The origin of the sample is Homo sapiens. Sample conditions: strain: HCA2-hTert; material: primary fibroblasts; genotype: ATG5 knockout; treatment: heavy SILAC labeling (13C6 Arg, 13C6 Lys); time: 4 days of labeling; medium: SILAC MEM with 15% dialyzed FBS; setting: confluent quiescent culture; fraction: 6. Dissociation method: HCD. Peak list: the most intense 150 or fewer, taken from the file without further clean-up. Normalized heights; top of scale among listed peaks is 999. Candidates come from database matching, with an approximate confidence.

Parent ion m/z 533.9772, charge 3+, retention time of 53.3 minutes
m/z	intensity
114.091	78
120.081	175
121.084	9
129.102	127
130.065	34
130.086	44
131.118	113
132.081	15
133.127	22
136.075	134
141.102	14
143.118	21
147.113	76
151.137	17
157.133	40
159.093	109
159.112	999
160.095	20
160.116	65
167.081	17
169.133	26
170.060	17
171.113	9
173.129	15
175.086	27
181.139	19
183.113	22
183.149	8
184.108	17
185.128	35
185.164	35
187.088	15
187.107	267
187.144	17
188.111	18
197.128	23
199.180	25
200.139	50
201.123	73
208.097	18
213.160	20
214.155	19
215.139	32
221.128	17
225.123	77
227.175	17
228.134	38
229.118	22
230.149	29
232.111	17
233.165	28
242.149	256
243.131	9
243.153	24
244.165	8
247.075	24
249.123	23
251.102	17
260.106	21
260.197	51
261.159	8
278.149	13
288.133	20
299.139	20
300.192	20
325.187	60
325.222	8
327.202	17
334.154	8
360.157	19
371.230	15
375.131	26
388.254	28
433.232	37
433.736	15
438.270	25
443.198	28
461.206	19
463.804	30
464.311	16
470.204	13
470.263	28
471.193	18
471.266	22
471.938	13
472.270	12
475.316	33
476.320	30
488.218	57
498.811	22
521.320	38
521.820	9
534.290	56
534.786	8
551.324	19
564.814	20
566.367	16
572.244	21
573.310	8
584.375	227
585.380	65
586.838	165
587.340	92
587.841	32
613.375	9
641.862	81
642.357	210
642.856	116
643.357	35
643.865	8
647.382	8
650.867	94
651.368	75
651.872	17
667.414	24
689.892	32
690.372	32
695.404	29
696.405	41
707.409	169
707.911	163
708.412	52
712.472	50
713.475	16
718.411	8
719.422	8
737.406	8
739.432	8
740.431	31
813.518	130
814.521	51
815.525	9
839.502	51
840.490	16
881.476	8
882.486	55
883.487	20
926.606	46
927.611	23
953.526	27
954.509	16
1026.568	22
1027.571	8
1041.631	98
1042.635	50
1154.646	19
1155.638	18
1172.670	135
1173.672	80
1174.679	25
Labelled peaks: 147.113 -> y_1; 260.197 -> y_2; 388.254 -> y_3; 244.165 -> y_4++; 584.375 -> y_5; 712.472 -> y_6; 813.518 -> y_7; 926.606 -> y_8; 463.804 -> y_8++; 1041.631 -> y_9; 521.320 -> y_9++; 1172.670 -> y_10; 586.838 -> y_10++; 650.867 -> y_11++; 707.409 -> y_12++; 471.938 -> y_12+++; 187.107 -> b_2; 300.192 -> b_3; 129.102 -> y_1-H2O; 130.086 -> y_1-NH3; 371.230 -> y_3-NH3; 641.862 -> y_11-H2O++; 642.357 -> y_11-NH3++; 159.112 -> a_2; 169.133 -> int PV-CO; 185.164 -> int VL-CO; 187.144 -> int IT-CO; 197.128 -> int PV; 200.139 -> int VQ-CO; 201.123 -> int DI-CO; 213.160 -> int VL; 214.155 -> int LQ-CO; 215.139 -> int IT; 228.134 -> int VQ; 229.118 -> int DI; 230.149 -> int TK; 232.111 -> int QM-CO; 242.149 -> int LQ; 247.075 -> int MD; 260.106 -> int QM; 325.187 -> int PVQ; 325.222 -> int KPV; 327.202 -> int TKP; 360.157 -> int MDI; 375.131 -> int QMD; 438.270 -> int PVQI; 461.206 -> int MDIT; 488.218 -> int LQMD; 160.116 -> a_2 isotope; 188.111 -> b_2 isotope; 243.153 -> int LQ isotope; 472.270 -> y_12+++ isotope; 521.820 -> y_9++ isotope; 585.380 -> y_5 isotope; 587.340 -> y_10++ isotope; 587.841 -> y_10++ 2nd isotope; 642.856 -> y_11-NH3++ isotope; 643.357 -> y_11-NH3++ 2nd isotope; 643.865 -> y_11-NH3++ 3rd isotope; 651.368 -> y_11++ isotope; 651.872 -> y_11++ 2nd isotope; 707.911 -> y_12++ isotope; 708.412 -> y_12++ 2nd isotope; 713.475 -> y_6 isotope; 814.521 -> y_7 isotope; 815.525 -> y_7 2nd isotope; 927.611 -> y_8 isotope; 1042.635 -> y_9 isotope; 1173.672 -> y_10 isotope; 1174.679 -> y_10 2nd isotope
Possible sequences:
  SVLQMDITKPVQIK	0.99
Chemical formula: C71H126N18O21S
Calculated monoisotopic mass: 1598.9066 Da
Precursor mass error: +2.0 ppm
Explained intensity: 70%
Backbone bonds with an ion: 12 of 13
Protein match: 17-beta-hydroxysteroid dehydrogenase type 2 (HSD17B2, P37059)
Position in protein: 133-146
Measured neutral mass: 1598.910 Da
Order not shown by the fragments: S1-V2